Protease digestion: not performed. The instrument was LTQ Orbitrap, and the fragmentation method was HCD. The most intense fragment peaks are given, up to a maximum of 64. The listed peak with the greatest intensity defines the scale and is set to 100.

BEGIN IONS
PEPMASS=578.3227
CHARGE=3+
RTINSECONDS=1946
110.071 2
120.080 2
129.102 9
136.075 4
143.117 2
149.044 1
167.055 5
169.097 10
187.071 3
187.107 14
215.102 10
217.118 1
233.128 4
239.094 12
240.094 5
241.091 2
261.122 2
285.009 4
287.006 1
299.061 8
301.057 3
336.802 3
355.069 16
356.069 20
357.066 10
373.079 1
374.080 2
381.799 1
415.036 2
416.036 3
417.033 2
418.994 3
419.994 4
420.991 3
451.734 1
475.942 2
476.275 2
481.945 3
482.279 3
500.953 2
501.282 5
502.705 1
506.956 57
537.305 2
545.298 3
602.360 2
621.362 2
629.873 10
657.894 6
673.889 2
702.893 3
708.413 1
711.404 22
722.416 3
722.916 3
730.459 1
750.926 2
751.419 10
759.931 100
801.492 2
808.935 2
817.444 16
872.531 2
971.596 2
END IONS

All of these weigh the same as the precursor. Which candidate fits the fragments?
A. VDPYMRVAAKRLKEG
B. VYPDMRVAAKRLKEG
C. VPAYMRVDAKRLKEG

Candidate A.

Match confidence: 99%
Explained peaks:
ion	m/z
imm Y	136.075
y2-H2O+	187.071
a2+	187.107
b2+	215.102
int PY-CO	233.128
int PY	261.122
y13+++	506.956
y14+++	545.298
y5+	602.360
y11-NH3++	621.362
y11++	629.873
y12-NH3++	702.893
y12++	711.404
y6+	730.459
y13-H2O++	750.926
y13-NH3++	751.419
y13++	759.931
y7+	801.492
y14-NH3++	808.935
y14++	817.444
y8+	872.531
y9+	971.596